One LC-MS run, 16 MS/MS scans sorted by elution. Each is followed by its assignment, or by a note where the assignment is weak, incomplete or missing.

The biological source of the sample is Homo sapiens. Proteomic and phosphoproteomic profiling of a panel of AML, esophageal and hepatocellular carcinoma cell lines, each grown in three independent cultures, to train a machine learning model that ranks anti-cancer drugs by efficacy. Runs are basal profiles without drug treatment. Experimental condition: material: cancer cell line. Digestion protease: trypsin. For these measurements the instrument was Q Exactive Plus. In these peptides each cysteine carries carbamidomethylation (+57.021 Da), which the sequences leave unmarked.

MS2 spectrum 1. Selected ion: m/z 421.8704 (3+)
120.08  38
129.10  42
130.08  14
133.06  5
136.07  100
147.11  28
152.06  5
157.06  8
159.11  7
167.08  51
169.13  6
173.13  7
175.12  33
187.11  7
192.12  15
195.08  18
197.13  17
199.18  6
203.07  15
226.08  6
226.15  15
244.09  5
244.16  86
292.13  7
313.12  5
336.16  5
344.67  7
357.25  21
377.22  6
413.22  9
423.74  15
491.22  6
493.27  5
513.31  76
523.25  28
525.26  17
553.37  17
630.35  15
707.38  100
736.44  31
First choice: VSDQNS(ph)PVLPK (high, 98%)
Modifications: phosphorylation on S6 | Molecular formula: C51H87N14O21P | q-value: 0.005 | Protein's organism: Homo sapiens
Annotated peaks:
244.16	y2+
129.10	y1-H2O+
736.44	y7-H3PO4+
147.11	y1+
357.25	y3+
553.37	y5+
226.15	y2-H2O+
130.08	y1-NH3+
159.11	a2+
187.11	b2+

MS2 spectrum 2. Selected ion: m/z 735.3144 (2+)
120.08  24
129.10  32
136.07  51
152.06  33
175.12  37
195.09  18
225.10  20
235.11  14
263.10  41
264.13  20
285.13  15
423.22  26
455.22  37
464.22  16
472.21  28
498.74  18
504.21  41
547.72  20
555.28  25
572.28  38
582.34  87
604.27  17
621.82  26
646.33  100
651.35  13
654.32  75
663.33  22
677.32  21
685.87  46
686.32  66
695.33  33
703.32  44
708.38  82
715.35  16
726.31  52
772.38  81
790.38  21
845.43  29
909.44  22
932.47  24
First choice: FDLSHGS(ph)PQM(ox)VR (high, 99%)
Modifications: phosphorylation on S7 and oxidation on M10 | Molecular formula: C59H93N18O22PS | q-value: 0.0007 | Protein's organism: Homo sapiens
Annotated peaks:
646.33	y5+
582.34	y5-CH4SO+
772.38	y7-H3PO4+
686.32	p-H3PO4++
726.31	p-H2O++
703.32	p-CH4SO++
504.21	y8++
263.10	b2+
175.12	y1+
455.22	y8-H3PO4++
472.21	y8-CH4SO++
555.28	y10-H3PO4++
120.08	immonium F
909.44	y8-H3PO4+
225.10	int(SH)
547.72	y9++
498.74	y9-H3PO4++
195.09	int(HG)
604.27	y10++
715.35	y6-H3PO4+
235.11	a2+

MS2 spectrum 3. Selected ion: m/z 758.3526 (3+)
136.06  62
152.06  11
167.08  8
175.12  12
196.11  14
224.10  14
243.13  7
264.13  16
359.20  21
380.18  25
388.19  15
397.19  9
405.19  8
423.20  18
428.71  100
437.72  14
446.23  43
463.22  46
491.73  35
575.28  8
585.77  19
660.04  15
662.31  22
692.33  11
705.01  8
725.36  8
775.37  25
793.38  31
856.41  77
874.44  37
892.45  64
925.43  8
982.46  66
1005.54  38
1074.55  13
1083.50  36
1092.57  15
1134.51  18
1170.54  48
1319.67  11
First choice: TPSHPTATVLSTGS(ph)PPSESPSR (high, 99%)
Modifications: phosphorylation on S14 | Molecular formula: C92H150N27O38P | Protein's organism: Homo sapiens
Annotated peaks:
428.71	y8++
856.41	y8+
982.46	y10-H3PO4+
892.45	b9+
1170.54	y12-H3PO4+
463.22	y9-H3PO4++
446.23	y4+
1005.54	b10+
874.44	b9-H2O+
1083.50	y11-H3PO4+
491.73	y10-H3PO4++
793.38	b8+
775.37	b8-H2O+
380.18	y7++
662.31	y6+
359.20	y3+
585.77	y12-H3PO4++
423.20	b4+
1092.57	b11+
388.19	b8-H2O++
437.72	b9-H2O++
1074.55	b11-H2O+
175.12	y1+
1319.67	b14-H3PO4+
692.33	b7+
397.19	b8++
925.43	y9-H3PO4+
575.28	y5+
405.19	b4-H2O+

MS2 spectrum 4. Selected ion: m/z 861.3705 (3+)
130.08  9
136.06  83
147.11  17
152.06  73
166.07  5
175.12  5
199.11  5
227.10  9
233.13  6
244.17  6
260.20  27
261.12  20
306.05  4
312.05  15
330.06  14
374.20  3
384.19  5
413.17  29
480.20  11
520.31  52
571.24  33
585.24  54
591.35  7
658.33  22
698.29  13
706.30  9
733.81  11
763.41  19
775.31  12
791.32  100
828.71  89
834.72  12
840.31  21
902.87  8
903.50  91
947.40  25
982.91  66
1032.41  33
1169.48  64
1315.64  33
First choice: YCRPES(ph)QEHPEADPGSAAPYLK (high, 99%)
Modifications: phosphorylation on S6 | Molecular formula: C108H161N30O40PS | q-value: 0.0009 | Protein's organism: Homo sapiens
Annotated peaks:
791.32	b13-H3PO4++
903.50	y9+
828.71	p-H3PO4+++
982.91	b18-H3PO4++
1169.48	b9-H3PO4+
585.24	b9-H3PO4++
520.31	y4+
1315.64	y13+
1032.41	b8-H3PO4+
413.17	int(PEAD)
260.20	y2+
947.40	b17-H3PO4++
658.33	y13++
840.31	b13++
261.12	int(PY)
147.11	y1+
698.29	b11-H3PO4++
775.31	b6-H3PO4+
480.20	b3+
733.81	b12-H3PO4++
130.08	y1-NH3+
706.30	b5+
227.10	int(PE)
591.35	y5+
233.13	int(PY-CO)
384.19	int(PGSAA)
199.11	int(PE-CO)

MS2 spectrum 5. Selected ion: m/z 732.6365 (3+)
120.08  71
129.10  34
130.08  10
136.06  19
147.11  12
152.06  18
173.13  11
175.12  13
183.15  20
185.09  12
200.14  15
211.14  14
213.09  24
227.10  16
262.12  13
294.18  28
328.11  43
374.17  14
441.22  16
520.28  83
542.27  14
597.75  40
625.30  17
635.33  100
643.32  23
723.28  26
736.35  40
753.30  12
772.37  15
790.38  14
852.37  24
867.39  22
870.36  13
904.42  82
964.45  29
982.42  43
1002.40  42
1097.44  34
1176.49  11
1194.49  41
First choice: RSQS(ph)TTFNPDDMSEPEFK (low, 50%) or RS(ph)QSTTFNPDDMSEPEFK (low, 40%) or RSQST(ph)TFNPDDMSEPEFK (very low, 5%)
Too few site-determining ions to place the modification firmly.
Protein's organism: Homo sapiens
Annotated peaks for the first candidate:
520.28	y4+
904.42	b8-H3PO4+
120.08	immonium F
982.42	y8+
328.11	int(PDD)
1002.40	b8+
1194.49	y10+
736.35	y6+
597.75	y10++
1097.44	y9+
129.10	y1-H2O+
294.18	y2+
723.28	b6-H2O+
213.09	int(PD)
643.32	b6-H3PO4+
867.39	y7+
441.22	b4-H3PO4+
227.10	int(EP)
790.38	b7-H3PO4+
542.27	b5-H3PO4+
374.17	int(PEF)
870.36	b7-H2O+
262.12	int(FN)
185.09	int(PD-CO)
147.11	y1+
1176.49	y10-H2O+
130.08	y1-NH3+

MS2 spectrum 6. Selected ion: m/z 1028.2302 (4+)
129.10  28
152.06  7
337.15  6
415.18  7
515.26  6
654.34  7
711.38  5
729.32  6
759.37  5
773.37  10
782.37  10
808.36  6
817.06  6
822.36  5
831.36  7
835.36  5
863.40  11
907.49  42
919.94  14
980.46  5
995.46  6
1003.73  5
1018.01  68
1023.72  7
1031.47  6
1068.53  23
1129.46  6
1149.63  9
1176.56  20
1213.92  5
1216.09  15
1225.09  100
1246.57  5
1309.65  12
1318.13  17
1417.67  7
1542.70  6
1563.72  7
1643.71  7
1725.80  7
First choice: EDKPEGQS(ph)PVKAEWPSETPVLCQQCGGKPGVTFTSAK (fairly high, 90%)
Modifications: phosphorylation on S8 | Molecular formula: C174H274N47O62PS2 | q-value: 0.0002 | Protein's organism: Homo sapiens
Annotated peaks:
1225.09	y23++
1018.01	y19++
907.49	y9+
129.10	y1-H2O+
1068.53	y20++
1176.56	y22++
1318.13	y24++
1216.09	y23-H2O++
919.94	y17++
1309.65	y13+
863.40	y16++
782.37	b14-H3PO4++
1149.63	y12+
654.34	y6+
1023.72	p-H2O++++
1725.80	y16+
831.36	b14++
415.18	int(PSET)
1643.71	b14-H2O+
817.06	y23+++
515.26	int(KAEW)
729.32	b13-H2O++
822.36	b14-H2O++
1003.73	p-H3PO4++++
711.38	int(PVKAEW)
1246.57	y34+++

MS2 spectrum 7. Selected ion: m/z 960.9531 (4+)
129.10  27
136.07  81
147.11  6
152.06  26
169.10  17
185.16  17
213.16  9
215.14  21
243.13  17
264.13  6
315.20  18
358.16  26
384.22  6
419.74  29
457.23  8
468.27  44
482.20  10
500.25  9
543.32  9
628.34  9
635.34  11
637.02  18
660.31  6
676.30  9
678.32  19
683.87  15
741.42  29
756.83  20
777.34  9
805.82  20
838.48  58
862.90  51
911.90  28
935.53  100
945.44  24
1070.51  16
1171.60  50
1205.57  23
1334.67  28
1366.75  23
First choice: LEDVSKPPAYAYPATPSSHPTS(ph)PPPAS(ph)PPPTPGITR (low, 50%) or LEDVSKPPAYAYPATPSS(ph)HPTSPPPAS(ph)PPPTPGITR (very low, 15%) or LEDVSKPPAYAYPATPS(ph)SHPTSPPPAS(ph)PPPTPGITR (very low, 15%)
Too few site-determining ions to place the modification firmly.
Annotated peaks for the first candidate:
935.53	y9+
838.48	y8+
1171.60	b11+
468.27	y9++
419.74	y8++
741.42	y7+
1334.67	b12+
358.16	b3+
1366.75	y14-H3PO4+
215.14	a2+
315.20	int(VSK)
169.10	int(PA)
243.13	b2+
1070.51	y21-H3PO4++
683.87	y14-H3PO4++
635.34	y13-H3PO4++
543.32	y5+
500.25	int(PPAYA)
457.23	b4+

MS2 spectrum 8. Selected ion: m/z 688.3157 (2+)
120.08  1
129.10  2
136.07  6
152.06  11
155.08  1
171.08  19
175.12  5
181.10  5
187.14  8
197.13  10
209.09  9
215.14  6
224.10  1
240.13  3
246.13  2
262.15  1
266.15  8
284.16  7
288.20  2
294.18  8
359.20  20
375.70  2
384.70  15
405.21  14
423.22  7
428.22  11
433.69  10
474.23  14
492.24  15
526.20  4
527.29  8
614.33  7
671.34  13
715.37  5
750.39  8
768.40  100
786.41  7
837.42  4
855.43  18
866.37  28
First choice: (pyro)-QPLTSPGSVS(ph)PSR (high, 99%)
Modifications: cyclisation to pyroglutamate on the N-terminus and phosphorylation on S10 | Molecular formula: C55H91N16O23P | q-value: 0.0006 | Protein's organism: Homo sapiens
Annotated peaks:
768.40	y8-H3PO4+
866.37	y8+
359.20	y3+
855.43	y9-H3PO4+
492.24	b5-H2O+
384.70	y8-H3PO4++
405.21	b4-H2O+
671.34	y7-H3PO4+
428.22	y4-H3PO4+
197.13	int(LT-H2O)
433.69	y8++
209.09	b2+
294.18	a3+
527.29	y5-H3PO4+
187.14	int(LT-CO)
614.33	y6-H3PO4+
423.22	b4+
215.14	int(LT)
175.12	y1+
181.10	a2+
526.20	y4+
262.15	y2+
155.08	int(PG)

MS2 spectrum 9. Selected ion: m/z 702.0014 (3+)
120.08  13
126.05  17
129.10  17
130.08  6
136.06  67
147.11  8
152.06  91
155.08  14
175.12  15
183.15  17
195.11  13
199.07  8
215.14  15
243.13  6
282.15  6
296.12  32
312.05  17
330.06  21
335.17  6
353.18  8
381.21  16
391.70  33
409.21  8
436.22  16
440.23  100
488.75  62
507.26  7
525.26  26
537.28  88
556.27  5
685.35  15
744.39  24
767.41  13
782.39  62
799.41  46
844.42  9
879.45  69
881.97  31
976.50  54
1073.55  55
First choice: S(ph)EPLPPSATAPPPPGPMQPR (fairly high, 85%)
Modifications: phosphorylation on S1 | Molecular formula: C90H143N24O30PS | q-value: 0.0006 | Protein's organism: Homo sapiens
Annotated peaks:
440.23	y8++
537.28	y10++
879.45	y8+
782.39	y7+
488.75	y9++
1073.55	y10+
976.50	y9+
799.41	y16++
391.70	y7++
296.12	b3-H3PO4+
525.26	int(PPSATA)
175.12	y1+
685.35	y6+
155.08	int(PG)
195.11	int(PP)
409.21	b4-H3PO4+
199.07	b2-H3PO4+
353.18	int(PPSA)
282.15	int(PPS)

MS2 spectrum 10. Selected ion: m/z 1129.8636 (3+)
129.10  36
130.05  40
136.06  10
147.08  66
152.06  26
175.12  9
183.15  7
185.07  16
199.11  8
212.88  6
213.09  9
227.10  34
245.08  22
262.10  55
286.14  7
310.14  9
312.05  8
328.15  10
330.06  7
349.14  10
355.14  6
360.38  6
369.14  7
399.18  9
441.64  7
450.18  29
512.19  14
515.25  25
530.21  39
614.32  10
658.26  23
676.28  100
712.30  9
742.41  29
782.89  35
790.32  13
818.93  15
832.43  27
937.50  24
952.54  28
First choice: KSPSDVKPLPSPDTDVPLSS(ph)VEIENPETSDQ (low, 45%) or KSPSDVKPLPSPDTDVPLS(ph)SVEIENPETSDQ (low, 45%)
Too few site-determining ions to place the modification firmly.
Protein's organism: Homo sapiens
Annotated peaks for the first candidate:
676.28	y6+
147.08	y1+
262.10	y2+
130.05	y1-NH3+
530.21	int(PETSD)
782.89	b15++
227.10	int(PE)
742.41	b7+
450.18	y4+
952.54	b9+
832.43	b16++
515.25	b5+
937.50	b18++
658.26	y6-H2O+
245.08	y2-NH3+
790.32	y7+
328.15	int(PET)
614.32	b6+
349.14	y3+
399.18	int(PSDV)
213.09	int(PD)
310.14	int(PET-H2O)
199.11	b2-NH3+

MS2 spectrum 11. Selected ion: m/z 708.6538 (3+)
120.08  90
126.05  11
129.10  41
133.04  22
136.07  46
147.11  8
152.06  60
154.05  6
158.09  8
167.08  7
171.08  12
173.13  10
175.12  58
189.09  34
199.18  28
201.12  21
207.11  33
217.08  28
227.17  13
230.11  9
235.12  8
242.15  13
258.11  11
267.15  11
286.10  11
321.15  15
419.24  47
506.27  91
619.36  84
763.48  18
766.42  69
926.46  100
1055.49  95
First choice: KSSS(ph)ETQIQECFLSPFR (very low, 25%) or KSS(ph)SETQIQECFLSPFR (very low, 25%) or KS(ph)SSETQIQECFLSPFR (very low, 20%) or KSSSET(ph)QIQECFLSPFR (very low, 20%)
Too few site-determining ions to place the modification firmly.
Protein's organism: Homo sapiens
Annotated peaks for the first candidate:
926.46	y7+
1055.49	y8+
506.27	y4+
120.08	immonium F
619.36	y5+
766.42	y6+
175.12	y1+
419.24	y3+
133.04	immonium C(cam)
201.12	int(LS)
242.15	int(QI)
258.11	int(QE)
173.13	int(LS-CO)
230.11	int(TQ)
158.09	y1-NH3+

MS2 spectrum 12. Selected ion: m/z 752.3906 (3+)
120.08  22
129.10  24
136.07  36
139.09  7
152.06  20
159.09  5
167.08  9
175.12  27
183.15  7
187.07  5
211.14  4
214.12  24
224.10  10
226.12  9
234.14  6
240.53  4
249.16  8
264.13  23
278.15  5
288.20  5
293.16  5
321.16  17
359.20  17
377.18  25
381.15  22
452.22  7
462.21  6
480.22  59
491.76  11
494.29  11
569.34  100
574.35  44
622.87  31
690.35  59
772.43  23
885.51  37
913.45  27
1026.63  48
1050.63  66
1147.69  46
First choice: ADHGVPLPGS(ph)PPPTVALPLPSR (fairly high, 90%)
Modifications: phosphorylation on S10 | Molecular formula: C99H160N27O31P | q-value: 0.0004 | Protein's organism: Homo sapiens
Annotated peaks:
569.34	y5+
1050.63	y10+
690.35	b7+
480.22	b5+
1147.69	y11+
574.35	y11++
622.87	y12++
913.45	b10-H3PO4+
175.12	y1+
381.15	b4+
359.20	y3+
183.15	int(PL-CO)
452.22	a5+
462.21	b5-H2O+
187.07	b2+
211.14	int(PL)

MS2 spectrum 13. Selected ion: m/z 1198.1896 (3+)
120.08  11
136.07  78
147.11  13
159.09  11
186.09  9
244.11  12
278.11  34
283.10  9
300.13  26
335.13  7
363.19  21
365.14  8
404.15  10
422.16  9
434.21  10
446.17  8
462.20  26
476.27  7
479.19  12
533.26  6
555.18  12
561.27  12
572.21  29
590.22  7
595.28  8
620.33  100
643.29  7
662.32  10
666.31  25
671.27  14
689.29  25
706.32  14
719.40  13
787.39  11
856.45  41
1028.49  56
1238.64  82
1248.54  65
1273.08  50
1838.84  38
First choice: GSYNGQVGWFPSNYVTEEGDS(ph)PLGDHVGSLSEK (fairly high, 85%)
Modifications: phosphorylation on S21 | Molecular formula: C154H223N40O58P | Protein's organism: Homo sapiens
Annotated peaks:
620.33	y6+
1238.64	y12+
136.07	immonium Y
1028.49	y10+
856.45	y8+
1838.84	y18-H3PO4+
278.11	int(YN)
462.20	int(PSNY)
300.13	int(NGQ)
689.29	b7-NH3+
363.19	y3+
706.32	b7+
719.40	y7+
147.11	y1+
561.27	int(PSNYV)
479.19	b5+
244.11	int(GW)
159.09	immonium W
120.08	immonium F
404.15	b4-H2O+
422.16	b4+
186.09	int(GQ)
365.14	int(SYN)
476.27	y4+
590.22	b6-NH3+
335.13	int(YNG)

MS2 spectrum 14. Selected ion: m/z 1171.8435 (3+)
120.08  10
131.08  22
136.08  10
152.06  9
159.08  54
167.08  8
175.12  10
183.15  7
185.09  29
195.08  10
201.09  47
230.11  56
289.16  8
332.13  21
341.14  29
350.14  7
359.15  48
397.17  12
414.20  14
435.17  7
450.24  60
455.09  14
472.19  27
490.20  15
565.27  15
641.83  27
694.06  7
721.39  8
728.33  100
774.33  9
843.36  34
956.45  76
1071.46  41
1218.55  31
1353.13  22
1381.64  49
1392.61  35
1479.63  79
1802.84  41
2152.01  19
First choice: SAAEMYGSVTEHPS(ph)PSPLLSSSFDLDYDFQR (low, 40%) or SAAEMYGSVTEHPSPS(ph)PLLSSSFDLDYDFQR (very low, 35%) or SAAEMYGS(ph)VTEHPSPSPLLSSSFDLDYDFQR (very low, 15%) or SAAEMYGSVT(ph)EHPSPSPLLSSSFDLDYDFQR (very low, 5%)
Too few site-determining ions to place the modification firmly.
Protein's organism: Homo sapiens
Annotated peaks for the first candidate:
728.33	y5+
1479.63	y12+
956.45	y7+
450.24	y3+
230.11	b3+
159.08	b2+
359.15	b4+
201.09	int(AE)
1802.84	y15+
1071.46	y8+
1392.61	y11+
843.36	y6+
1218.55	y9+
185.09	int(PS)
341.14	b4-H2O+
472.19	b5-H2O+
131.08	a2+
332.13	int(AEM)
565.27	y4+
490.20	b5+
120.08	immonium F
136.08	immonium Y
175.12	y1+
167.08	int(PS-H2O)
350.14	int(SFD)

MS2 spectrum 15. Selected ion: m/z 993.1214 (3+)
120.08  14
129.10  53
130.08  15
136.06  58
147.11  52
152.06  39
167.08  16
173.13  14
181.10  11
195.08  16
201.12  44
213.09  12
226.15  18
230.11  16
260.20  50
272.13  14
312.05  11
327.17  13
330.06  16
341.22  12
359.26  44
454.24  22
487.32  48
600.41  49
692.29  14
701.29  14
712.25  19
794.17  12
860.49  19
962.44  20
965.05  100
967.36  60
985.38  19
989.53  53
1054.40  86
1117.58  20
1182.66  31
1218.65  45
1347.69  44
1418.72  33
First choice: RDS(ph)ICSSVSLESSAAETQEEMLQVLK (fairly high, 95%)
Modifications: phosphorylation on S3 | Molecular formula: C118H202N33O50PS2 | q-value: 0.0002 | Protein's organism: Homo sapiens
Annotated peaks:
1054.40	b9-H2O+
967.36	b8-H2O+
129.10	y1-H2O+
989.53	y8+
147.11	y1+
260.20	y2+
600.41	y5+
487.32	y4+
1218.65	y10+
359.26	y3+
201.12	int(SL)
1347.69	y11+
1418.72	y12+
454.24	b4-H3PO4+
1117.58	y9+
985.38	b8+
712.25	b5+
860.49	y7+
230.11	int(TQ)
130.08	y1-NH3+
173.13	int(SL-CO)
701.29	b12++
692.29	b12-H2O++
272.13	b2+
341.22	int(LQV)

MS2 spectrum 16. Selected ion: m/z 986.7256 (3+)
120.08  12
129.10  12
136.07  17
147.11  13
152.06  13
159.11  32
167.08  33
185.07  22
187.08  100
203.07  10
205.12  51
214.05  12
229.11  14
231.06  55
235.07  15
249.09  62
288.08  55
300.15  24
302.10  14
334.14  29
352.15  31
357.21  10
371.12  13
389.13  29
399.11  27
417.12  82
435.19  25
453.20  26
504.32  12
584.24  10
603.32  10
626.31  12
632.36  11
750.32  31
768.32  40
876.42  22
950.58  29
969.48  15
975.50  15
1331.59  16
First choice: DDGELGGNFLHSFQNDNYS(ph)PSMTM(ox)SV (fairly high, 85%)
Modifications: phosphorylation on S19 and oxidation on M24 | Molecular formula: C121H177N32O49PS2 | Protein's organism: Homo sapiens
Annotated peaks:
417.12	b4+
249.09	int(TM(ox))
288.08	b3+
231.06	b2+
205.12	y2+
768.32	y7+
750.32	y7-H2O+
352.15	y3+
334.14	y3-H2O+
389.13	a4+
399.11	b4-H2O+
453.20	y4+
435.19	y4-H2O+
300.15	int(GEL)
136.07	immonium Y
235.07	int(M(ox)S)
302.10	int(DGE)
120.08	immonium F
203.07	a2+
584.24	y5+